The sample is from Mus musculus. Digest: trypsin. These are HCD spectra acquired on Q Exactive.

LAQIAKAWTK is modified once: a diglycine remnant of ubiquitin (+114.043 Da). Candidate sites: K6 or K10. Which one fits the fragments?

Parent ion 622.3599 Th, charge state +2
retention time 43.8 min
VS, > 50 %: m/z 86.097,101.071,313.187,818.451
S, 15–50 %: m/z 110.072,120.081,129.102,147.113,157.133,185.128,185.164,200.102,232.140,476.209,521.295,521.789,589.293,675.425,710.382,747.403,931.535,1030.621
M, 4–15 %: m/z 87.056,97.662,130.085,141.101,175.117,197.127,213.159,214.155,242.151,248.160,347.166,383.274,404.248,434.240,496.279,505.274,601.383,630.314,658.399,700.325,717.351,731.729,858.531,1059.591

site: K6 | peptide: LAQIAK(+114.04)AWTK. Localization to K6 is in line with y1 at 147.113, y2 at 248.160 and y4 at 505.274; localization to K10 is not.

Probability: 99%
Peak labels: imm(L/I) 86.10; imm(Q) 101.07; y1-H2O 129.10; y1-NH3 130.09; y1 147.11; a2 157.13; b2 185.13; int(AQ) 200.10; int(QI-CO) 214.16; int(QI) 242.15; y2 248.16; b3 313.19; y3 434.24; y4 505.27; y8-H2O 2+ 521.30; y8-NH3 2+ 521.79; y6 818.45; y7 931.54; y8 1059.59